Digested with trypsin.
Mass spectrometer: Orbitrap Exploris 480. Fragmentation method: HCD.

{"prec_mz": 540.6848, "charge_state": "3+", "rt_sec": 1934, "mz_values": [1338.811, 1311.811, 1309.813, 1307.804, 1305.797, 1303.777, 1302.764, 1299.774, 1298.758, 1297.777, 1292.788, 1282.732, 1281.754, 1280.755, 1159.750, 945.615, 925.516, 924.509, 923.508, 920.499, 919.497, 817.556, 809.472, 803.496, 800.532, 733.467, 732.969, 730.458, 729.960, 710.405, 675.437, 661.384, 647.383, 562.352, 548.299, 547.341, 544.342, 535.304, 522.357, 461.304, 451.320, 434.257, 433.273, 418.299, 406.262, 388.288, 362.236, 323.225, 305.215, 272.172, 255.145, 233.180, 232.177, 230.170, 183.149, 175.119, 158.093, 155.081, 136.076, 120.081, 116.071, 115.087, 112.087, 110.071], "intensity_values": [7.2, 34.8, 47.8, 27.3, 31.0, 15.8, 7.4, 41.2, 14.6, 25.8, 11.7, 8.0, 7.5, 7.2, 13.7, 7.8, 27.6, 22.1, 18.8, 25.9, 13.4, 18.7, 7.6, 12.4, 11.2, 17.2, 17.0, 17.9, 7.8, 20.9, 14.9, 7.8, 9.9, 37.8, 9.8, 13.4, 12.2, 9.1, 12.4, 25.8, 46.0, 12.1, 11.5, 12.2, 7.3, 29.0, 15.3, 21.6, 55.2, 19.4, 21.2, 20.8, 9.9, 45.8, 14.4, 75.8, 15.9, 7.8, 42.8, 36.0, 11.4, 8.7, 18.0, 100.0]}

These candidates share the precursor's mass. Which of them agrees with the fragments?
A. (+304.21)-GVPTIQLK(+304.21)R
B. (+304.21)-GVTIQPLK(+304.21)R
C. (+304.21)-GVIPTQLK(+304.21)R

B, namely (+304.21)-GVTIQPLK(+304.21)R. How many b and y ions does each candidate match? 4 for A, 9 for B and 4 for C.

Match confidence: 99%
Assignments: 175.119 -> y1+, 817.556 -> y4+, 945.615 -> y5+, 1159.750 -> y7+, 362.236 -> b1+, 461.304 -> b2+, 562.352 -> b3+, 675.437 -> b4+, 803.496 -> b5+, 158.093 -> y1-NH3+, 800.532 -> y4-NH3+, 544.342 -> b3-H2O+, 112.087 -> Imm-R-NH3, 305.215 -> intact tag